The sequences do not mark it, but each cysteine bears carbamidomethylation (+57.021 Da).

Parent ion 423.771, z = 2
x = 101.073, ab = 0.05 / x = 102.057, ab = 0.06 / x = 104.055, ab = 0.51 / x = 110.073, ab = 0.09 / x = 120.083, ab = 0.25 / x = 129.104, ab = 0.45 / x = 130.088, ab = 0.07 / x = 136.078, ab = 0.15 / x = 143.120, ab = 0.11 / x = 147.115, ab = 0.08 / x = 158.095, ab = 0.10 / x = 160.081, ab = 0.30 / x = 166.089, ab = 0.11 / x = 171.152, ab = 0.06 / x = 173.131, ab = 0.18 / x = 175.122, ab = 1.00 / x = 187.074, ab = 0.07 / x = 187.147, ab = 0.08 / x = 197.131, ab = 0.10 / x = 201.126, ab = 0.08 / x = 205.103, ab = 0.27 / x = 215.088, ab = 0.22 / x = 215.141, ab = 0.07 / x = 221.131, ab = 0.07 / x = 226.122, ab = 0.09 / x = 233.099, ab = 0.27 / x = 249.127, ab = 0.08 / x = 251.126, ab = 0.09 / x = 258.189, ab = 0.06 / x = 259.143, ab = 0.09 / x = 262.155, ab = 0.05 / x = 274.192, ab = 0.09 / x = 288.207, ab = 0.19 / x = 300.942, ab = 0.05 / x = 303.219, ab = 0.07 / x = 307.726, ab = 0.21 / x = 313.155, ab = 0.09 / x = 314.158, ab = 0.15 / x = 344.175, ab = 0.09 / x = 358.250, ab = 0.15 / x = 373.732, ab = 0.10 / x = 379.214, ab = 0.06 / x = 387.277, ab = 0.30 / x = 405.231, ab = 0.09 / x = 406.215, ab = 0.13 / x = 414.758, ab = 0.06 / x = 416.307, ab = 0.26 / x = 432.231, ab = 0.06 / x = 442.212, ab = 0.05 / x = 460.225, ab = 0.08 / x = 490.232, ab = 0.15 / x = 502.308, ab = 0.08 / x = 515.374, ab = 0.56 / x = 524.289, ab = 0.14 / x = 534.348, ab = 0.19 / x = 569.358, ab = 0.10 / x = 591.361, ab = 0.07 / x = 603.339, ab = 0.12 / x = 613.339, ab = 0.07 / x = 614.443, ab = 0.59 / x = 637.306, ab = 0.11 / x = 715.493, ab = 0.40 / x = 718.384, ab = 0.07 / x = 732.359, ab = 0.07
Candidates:
#1 MTVVIKR: 0.90
Mods: none
Theoretical neutral mass: 845.5157 Da
Matched intensity: 49%
Observed mass: 845.527 Da
Residues whose order the peaks leave open: none
Peak labels:
x = 101.073, ab = 0.05, label = ? / x = 102.057, ab = 0.06, label = ? / x = 104.055, ab = 0.51, label = M immonium / x = 110.073, ab = 0.09, label = ? / x = 120.083, ab = 0.25, label = ? / x = 129.104, ab = 0.45, label = ? / x = 130.088, ab = 0.07, label = ? / x = 136.078, ab = 0.15, label = ? / x = 143.120, ab = 0.11, label = ? / x = 147.115, ab = 0.08, label = ? / x = 158.095, ab = 0.10, label = y1-NH3 / x = 160.081, ab = 0.30, label = ? / x = 166.089, ab = 0.11, label = ? / x = 171.152, ab = 0.06, label = ? / x = 173.131, ab = 0.18, label = int. TV-CO / x = 175.122, ab = 1.00, label = y1 / x = 187.074, ab = 0.07, label = ? / x = 187.147, ab = 0.08, label = ? / x = 197.131, ab = 0.10, label = ? / x = 201.126, ab = 0.08, label = int. TV / x = 205.103, ab = 0.27, label = a2 / x = 215.088, ab = 0.22, label = b2-H2O / x = 215.141, ab = 0.07, label = ? / x = 221.131, ab = 0.07, label = ? / x = 226.122, ab = 0.09, label = ? / x = 233.099, ab = 0.27, label = b2 / x = 249.127, ab = 0.08, label = ? / x = 251.126, ab = 0.09, label = ? / x = 258.189, ab = 0.06, label = y4++ / x = 259.143, ab = 0.09, label = ? / x = 262.155, ab = 0.05, label = ? / x = 274.192, ab = 0.09, label = ? / x = 288.207, ab = 0.19, label = ? / x = 300.942, ab = 0.05, label = ? / x = 303.219, ab = 0.07, label = y2 / x = 307.726, ab = 0.21, label = y5++ / x = 313.155, ab = 0.09, label = ? / x = 314.158, ab = 0.15, label = b3-H2O / x = 344.175, ab = 0.09, label = ? / x = 358.250, ab = 0.15, label = y6++ / x = 373.732, ab = 0.10, label = ? / x = 379.214, ab = 0.06, label = ? / x = 387.277, ab = 0.30, label = ? / x = 405.231, ab = 0.09, label = ? / x = 406.215, ab = 0.13, label = ? / x = 414.758, ab = 0.06, label = ? / x = 416.307, ab = 0.26, label = y3 / x = 432.231, ab = 0.06, label = ? / x = 442.212, ab = 0.05, label = ? / x = 460.225, ab = 0.08, label = ? / x = 490.232, ab = 0.15, label = ? / x = 502.308, ab = 0.08, label = ? / x = 515.374, ab = 0.56, label = y4 / x = 524.289, ab = 0.14, label = ? / x = 534.348, ab = 0.19, label = ? / x = 569.358, ab = 0.10, label = ? / x = 591.361, ab = 0.07, label = ? / x = 603.339, ab = 0.12, label = ? / x = 613.339, ab = 0.07, label = ? / x = 614.443, ab = 0.59, label = y5 / x = 637.306, ab = 0.11, label = ? / x = 715.493, ab = 0.40, label = y6 / x = 718.384, ab = 0.07, label = ? / x = 732.359, ab = 0.07, label = ?

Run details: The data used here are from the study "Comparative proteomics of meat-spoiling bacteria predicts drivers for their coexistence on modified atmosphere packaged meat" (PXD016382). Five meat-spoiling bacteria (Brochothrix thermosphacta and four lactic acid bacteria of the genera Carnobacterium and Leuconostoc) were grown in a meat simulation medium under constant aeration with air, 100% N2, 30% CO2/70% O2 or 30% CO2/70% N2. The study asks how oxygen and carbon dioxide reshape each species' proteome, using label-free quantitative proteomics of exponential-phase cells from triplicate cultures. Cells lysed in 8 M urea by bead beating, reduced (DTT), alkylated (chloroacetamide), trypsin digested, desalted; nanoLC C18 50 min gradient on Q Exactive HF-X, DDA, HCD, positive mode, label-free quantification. Conditions of this sample: material: bacterial cells; medium: meat simulation medium; time: exponential growth phase. Proteins were proteolysed with trypsin. Spectra were recorded on Q Exactive HF-X using HCD fragmentation.